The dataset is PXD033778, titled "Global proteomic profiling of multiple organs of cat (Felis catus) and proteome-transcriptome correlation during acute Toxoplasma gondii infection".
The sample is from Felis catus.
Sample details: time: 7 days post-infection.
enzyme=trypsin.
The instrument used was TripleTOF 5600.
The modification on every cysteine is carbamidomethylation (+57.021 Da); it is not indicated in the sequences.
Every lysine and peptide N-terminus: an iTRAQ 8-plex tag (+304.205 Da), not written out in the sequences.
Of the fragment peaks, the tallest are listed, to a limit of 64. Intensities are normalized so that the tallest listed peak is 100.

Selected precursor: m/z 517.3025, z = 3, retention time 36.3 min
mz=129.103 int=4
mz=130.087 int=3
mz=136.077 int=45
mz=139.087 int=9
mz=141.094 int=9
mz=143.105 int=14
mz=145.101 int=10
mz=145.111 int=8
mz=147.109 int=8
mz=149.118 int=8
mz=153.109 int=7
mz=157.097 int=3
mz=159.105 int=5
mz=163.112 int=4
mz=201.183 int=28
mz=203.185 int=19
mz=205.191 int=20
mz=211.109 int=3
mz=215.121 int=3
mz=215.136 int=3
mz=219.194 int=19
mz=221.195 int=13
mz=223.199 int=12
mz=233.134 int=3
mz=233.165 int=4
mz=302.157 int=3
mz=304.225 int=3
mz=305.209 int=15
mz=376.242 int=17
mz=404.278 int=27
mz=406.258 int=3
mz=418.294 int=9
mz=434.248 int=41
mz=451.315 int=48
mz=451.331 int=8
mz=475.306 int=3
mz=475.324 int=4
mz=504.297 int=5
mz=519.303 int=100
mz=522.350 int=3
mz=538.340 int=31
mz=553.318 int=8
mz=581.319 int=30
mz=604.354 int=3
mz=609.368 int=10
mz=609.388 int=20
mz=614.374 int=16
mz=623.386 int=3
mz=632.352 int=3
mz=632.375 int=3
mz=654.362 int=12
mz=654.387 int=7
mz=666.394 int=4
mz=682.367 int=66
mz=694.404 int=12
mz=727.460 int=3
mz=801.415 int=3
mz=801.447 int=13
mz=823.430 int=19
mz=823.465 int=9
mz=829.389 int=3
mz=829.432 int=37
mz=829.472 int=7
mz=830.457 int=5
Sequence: EFLEIYK, firm, 99%
Modified residues: only the fixed ones
Molecular formula: C60[13C]14H116N14[15N]2O19
Monoisotopic mass: 1548.9013 Da
Backbone bonds with an ion: 6 of 6
Organism: Felis catus
Measured neutral mass: 1548.886 Da
Assigned peaks: 451.315 is y1, 136.077 is Y immonium, 434.248 is b1, 581.319 is b2, 823.430 is b4, 614.374 is y2, 305.209 is whole tag, 694.404 is b3, 553.318 is a2, 406.258 is a1, 727.460 is y3